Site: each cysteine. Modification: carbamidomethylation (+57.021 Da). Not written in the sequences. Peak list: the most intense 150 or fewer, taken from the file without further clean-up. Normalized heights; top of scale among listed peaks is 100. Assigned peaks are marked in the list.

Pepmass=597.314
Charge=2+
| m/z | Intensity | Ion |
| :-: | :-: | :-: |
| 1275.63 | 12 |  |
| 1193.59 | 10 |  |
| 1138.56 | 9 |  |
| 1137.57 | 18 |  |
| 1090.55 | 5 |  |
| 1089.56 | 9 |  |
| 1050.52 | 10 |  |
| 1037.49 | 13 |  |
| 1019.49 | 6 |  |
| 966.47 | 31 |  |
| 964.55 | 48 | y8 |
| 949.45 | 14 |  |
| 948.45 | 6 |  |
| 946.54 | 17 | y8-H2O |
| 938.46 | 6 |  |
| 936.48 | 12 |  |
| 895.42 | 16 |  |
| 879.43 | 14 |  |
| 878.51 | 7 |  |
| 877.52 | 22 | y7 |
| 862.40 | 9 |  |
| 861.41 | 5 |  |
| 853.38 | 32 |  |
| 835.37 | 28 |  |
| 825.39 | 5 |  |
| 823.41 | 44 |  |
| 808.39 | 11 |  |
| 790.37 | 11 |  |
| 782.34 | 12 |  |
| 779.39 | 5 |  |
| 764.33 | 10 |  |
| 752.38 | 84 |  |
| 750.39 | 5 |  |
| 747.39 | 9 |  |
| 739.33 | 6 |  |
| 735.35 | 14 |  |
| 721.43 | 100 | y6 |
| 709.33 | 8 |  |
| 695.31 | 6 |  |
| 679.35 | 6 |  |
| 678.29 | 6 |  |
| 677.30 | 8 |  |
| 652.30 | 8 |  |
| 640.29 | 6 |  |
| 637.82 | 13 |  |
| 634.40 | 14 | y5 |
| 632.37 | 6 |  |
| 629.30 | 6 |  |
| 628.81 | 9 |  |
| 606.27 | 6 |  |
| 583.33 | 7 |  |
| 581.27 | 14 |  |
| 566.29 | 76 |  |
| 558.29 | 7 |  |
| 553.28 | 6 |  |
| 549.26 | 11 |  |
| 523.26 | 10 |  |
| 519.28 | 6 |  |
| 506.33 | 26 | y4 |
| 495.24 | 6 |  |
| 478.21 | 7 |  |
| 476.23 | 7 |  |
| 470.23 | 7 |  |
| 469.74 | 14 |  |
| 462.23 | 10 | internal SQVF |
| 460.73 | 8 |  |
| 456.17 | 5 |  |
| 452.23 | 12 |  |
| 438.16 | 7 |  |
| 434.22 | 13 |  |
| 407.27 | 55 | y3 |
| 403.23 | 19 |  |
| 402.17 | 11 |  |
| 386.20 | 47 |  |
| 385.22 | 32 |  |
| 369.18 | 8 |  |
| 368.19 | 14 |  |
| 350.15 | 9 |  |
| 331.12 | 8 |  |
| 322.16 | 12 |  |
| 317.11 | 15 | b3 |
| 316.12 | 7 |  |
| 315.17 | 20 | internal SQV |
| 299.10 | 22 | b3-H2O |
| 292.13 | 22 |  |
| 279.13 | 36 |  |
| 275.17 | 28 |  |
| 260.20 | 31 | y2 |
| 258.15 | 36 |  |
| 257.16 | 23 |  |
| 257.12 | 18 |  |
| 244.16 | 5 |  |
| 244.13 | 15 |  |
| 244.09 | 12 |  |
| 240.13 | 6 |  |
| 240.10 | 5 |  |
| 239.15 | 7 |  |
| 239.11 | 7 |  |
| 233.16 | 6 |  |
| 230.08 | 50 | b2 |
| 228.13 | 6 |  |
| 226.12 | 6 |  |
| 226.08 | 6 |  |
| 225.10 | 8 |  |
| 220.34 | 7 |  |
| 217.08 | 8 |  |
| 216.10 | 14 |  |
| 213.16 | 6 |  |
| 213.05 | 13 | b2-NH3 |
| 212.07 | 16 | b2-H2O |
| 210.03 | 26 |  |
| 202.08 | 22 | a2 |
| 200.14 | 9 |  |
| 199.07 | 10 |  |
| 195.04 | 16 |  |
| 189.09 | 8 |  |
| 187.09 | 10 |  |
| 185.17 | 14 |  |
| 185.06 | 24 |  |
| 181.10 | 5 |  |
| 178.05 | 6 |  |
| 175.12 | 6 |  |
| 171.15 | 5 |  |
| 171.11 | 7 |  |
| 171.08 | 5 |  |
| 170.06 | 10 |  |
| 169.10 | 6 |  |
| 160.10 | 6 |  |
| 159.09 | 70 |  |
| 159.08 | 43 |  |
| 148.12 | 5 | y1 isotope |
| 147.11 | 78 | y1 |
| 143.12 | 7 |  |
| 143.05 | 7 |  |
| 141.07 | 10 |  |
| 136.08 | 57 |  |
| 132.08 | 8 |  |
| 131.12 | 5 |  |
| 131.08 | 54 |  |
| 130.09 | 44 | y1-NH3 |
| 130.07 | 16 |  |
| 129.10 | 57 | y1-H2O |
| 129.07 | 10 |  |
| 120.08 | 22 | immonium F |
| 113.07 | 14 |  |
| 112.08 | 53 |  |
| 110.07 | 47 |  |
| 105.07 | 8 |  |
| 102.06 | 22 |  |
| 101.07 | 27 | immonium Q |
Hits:
- DNSRSQVFLK (90%)
Monoisotopic mass: 1192.6200 Da
Share of listed intensity explained: 28%
Bond coverage: 8 of 9
Measured neutral mass: 1192.613 Da
Residues whose order the peaks leave open: D1-N2

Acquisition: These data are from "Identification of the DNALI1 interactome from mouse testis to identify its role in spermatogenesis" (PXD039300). Organism: Mus musculus. Experimental condition: material: testis; genotype: wild type; treatment: anti-DNALI1 immunoprecipitation; extract: anti-DNALI1 immunoprecipitate; method: Orbitrap Fusion HCD DDA. Digestion enzyme: trypsin. Fragment m/z values are singly charged equivalents where a charge could be assigned, and as recorded otherwise.